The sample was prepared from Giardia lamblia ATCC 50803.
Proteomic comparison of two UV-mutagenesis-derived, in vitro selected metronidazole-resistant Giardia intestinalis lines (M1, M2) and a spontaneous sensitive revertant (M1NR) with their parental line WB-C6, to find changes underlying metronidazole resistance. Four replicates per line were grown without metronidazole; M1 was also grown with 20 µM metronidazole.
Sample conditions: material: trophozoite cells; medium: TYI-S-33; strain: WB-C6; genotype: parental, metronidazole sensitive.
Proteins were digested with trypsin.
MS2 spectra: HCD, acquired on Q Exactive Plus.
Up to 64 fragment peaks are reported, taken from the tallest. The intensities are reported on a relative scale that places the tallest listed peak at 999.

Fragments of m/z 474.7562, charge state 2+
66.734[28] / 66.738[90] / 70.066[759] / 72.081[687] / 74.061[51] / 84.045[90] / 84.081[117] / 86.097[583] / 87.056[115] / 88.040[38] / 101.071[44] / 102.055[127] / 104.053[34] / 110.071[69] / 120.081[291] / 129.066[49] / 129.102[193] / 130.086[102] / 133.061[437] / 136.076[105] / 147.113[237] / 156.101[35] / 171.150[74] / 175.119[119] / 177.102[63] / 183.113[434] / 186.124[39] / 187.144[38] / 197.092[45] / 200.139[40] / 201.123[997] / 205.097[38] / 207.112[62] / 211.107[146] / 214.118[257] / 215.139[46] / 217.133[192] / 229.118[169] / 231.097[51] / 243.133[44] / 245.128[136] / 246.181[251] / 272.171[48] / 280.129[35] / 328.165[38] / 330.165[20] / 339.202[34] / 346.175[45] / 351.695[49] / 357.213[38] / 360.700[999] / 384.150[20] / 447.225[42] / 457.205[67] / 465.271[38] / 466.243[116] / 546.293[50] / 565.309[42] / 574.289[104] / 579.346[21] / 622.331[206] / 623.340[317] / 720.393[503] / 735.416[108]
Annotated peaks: 70.066 (Imm-P); 72.081 (Imm-V); 74.061 (Imm-T); 84.045 (Imm-E-H2O); 84.081 (Imm-K-NH3); 102.055 (a1); 120.081 (Imm-F); 129.102 (y1-H2O); 130.086 (y1-NH3); 147.113 (y1); 201.123 (a2); 211.107 (b2-H2O); 217.133 (int(PF-CO)); 229.118 (b2); 231.097 (int(TE)); 245.128 (int(PF)); 246.181 (y2); 328.165 (int(PFT-H2O)); 330.165 (int(TEV)); 346.175 (int(PFT)); 351.695 (y6-H2O^2); 357.213 (y3-H2O); 360.700 (y6^2); 466.243 (p-NH3^2); 546.293 (a5); 574.289 (b5); 623.340 (y5); 720.393 (y6)
Possible sequences:
1. EVPFTEVK: 0.98
Formula: C44H69N9O14 | Calculated monoisotopic mass: 947.4964 Da | Source protein: Branched-chain amino acid aminotransferase (GL50803_006184, E2RU99) | Position in protein: 281-288 | Taxon: Giardia intestinalis | Observed mass: 947.498 Da | Order not shown by the fragments: E1-V2, F4-T5